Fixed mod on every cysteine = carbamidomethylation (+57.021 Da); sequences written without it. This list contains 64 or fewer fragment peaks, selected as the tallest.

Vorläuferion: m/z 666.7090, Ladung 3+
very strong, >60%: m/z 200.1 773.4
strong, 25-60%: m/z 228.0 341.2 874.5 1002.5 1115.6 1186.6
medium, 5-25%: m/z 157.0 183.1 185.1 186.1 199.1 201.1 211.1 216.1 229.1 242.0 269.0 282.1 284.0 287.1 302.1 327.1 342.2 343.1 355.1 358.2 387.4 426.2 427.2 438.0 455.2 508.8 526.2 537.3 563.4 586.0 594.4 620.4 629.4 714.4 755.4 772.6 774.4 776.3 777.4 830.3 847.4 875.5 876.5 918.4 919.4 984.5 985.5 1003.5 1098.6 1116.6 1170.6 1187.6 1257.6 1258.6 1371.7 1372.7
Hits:
1) NLINATNAALQTPLHVAAR[Label:13C(6)15N(4)] (confident, 99%)
Modifications: a heavy SILAC label on R19
Molecular formula: C80[13C]6H146N24[15N]4O26
Monoisotopic mass: 1997.1046 Da
Error: +0.3 ppm
Matched intensity: 70%
Source protein: Serine/threonine-protein phosphatase 6 regulatory ankyrin repeat subunit A (ANKRD28, O15084)
Protein positions: 917-935
Protein's organism: Homo sapiens
Peak annotations: 185.1 y1, 200.1 a2, 211.1 b2-NH3, 228.0 b2, 282.1 y5++, 327.1 y3, 341.2 b3, 387.4 y7++, 426.2 y4, 438.0 y8++, 455.2 b4, 526.2 b5, 563.4 y5, 620.4 y12-H2O++, 629.4 y12++, 755.4 y7-H2O, 772.6 y15++, 773.4 y7, 774.4 y7 13C, 874.5 y8, 875.5 y8 13C, 984.5 y9-H2O, 985.5 y9-NH3, 1002.5 y9, 1003.5 y9 13C, 1098.6 y10-NH3, 1115.6 y10, 1116.6 y10 13C, 1186.6 y11, 1187.6 y11 13C, 1257.6 y12, 1258.6 y12 13C, 1371.7 y13, 1372.7 y13 13C

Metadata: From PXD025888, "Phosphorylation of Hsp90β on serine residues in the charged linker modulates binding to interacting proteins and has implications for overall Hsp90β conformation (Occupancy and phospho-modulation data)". Organism of origin: Homo sapiens. Recorded on Orbitrap Fusion. Fragment masses are of low resolution, good to about 0.5 m/z.